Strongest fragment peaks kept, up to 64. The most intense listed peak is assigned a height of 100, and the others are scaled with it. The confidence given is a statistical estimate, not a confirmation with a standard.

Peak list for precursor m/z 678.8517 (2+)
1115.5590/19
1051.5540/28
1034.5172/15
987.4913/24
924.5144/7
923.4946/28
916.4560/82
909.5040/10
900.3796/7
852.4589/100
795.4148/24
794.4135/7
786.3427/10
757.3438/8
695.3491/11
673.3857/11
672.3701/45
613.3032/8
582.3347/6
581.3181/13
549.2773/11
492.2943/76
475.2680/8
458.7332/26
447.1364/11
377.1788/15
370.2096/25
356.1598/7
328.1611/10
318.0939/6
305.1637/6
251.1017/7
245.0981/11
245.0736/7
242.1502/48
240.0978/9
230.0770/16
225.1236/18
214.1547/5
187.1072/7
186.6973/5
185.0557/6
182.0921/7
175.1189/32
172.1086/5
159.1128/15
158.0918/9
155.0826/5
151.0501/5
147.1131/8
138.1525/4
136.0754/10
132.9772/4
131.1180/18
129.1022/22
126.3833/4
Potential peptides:
1) LQQAPM[+15.9949]PVVSN[+0.9840]R [0.95]
Matched intensity: 56%; Observed mass: 1355.689 Da; Stretches of unproven order: L1-Q2, P5-M6, P7-V9, S10-N11
Peaks accounted for:
y8-CH4SO 852.4589
y8 916.4560
b2 242.1502
y6 672.3701
y1 175.1189
y10-CH4SO 1051.5540
y9-CH4SO 923.4946
y8^2+ 458.7332
b3 370.2096
y9 987.4913
y10 1115.5590
b2-NH3 225.1236
y3 377.1788
y10-H2O^2+ 549.2773
internal QQA 328.1611
y1-NH3 158.0918
y11-H2O^2+ 613.3032
a2 214.1547

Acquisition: Experimental condition: organism: Pseudodiploria clivosa; material: coral nubbin (tissue with skeleton). Protease for the digest: trypsin. Instrument used: Orbitrap Fusion Lumos.